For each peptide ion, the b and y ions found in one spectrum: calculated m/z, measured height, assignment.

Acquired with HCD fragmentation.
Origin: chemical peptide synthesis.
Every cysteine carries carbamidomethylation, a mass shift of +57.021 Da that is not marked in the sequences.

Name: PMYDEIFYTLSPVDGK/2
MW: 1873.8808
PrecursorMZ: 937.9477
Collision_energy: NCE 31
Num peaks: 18
147.113 16 y1
204.134 18 y2
229.101 48 b2
319.161 41 y3
392.164 24 b3
507.191 42 b4
515.282 100 y5
602.314 54 y6
636.233 58 b5
715.398 9 y7
749.317 25 b6
816.446 36 y8
979.509 43 y9
1059.449 5 b8
1126.578 58 y10
1239.662 9 y11
1368.705 8 y12
1646.795 7 y14

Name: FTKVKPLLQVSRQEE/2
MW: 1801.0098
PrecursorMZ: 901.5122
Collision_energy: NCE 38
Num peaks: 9
148.060 4 y1
249.123 5 b2
377.218 7 b3
476.287 25 b4
875.422 6 y7
988.506 7 y8
1198.643 100 y10
1326.738 26 y11
1425.806 12 y12

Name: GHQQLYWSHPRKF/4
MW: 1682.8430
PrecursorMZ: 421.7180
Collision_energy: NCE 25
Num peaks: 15
166.086 45 y1
195.088 7 b2
282.648 5 b5 2+
294.181 3 y2
323.146 8 b3
342.701 15 y5 2+
386.217 21 y6 2+
451.205 43 b4
479.256 91 y7 2+
547.335 28 y4
560.788 100 y8 2+
564.289 19 b5
617.330 7 y9 2+
684.394 10 y5
771.426 17 y6

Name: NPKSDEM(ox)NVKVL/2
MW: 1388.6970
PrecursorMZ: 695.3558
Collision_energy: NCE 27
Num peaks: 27
132.102 1 y1
212.103 6 b2
231.170 9 y2
340.198 8 b3
359.265 25 y3
409.671 3 b7 2+
427.230 4 b4
458.334 2 y4
466.693 11 b8 2+
516.227 10 b9 2+
542.257 5 b5
572.377 2 y5
580.274 16 b10 2+
589.808 37 y10 2+
629.808 100 b11 2+
638.334 27 y11 2+
671.299 3 b6
719.412 2 y6
818.335 4 b7
848.455 3 y7
932.378 9 b8
963.482 4 y8
1031.446 35 b9
1050.514 16 y9
1159.541 4 b10
1178.609 4 y10
1275.661 1 y11

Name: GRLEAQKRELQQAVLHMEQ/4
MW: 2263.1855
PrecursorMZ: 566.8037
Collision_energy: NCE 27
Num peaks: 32
147.076 100 y1
264.150 3 b5 2+
276.119 7 y2
328.180 3 b6 2+
378.689 4 y6 2+
407.159 7 y3
414.208 3 y7 2+
437.249 11 b11 3+
456.257 11 b4
479.936 38 b12 3+
503.615 43 b13 3+
527.294 13 b5
534.799 12 b9 2+
536.637 10 b14 3+
544.218 11 y4
574.332 4 b15 3+
591.341 9 b10 2+
620.018 40 b16 3+
655.370 47 b11 2+
657.302 28 y5
663.699 19 b17 3+
684.362 6 y17 3+
706.713 77 b18 3+
719.400 18 b12 2+
754.918 23 b13 2+
756.371 50 y6
783.447 7 b7
804.452 9 b14 2+
827.408 29 y7
860.995 18 b15 2+
929.524 5 b16 2+
955.467 9 y8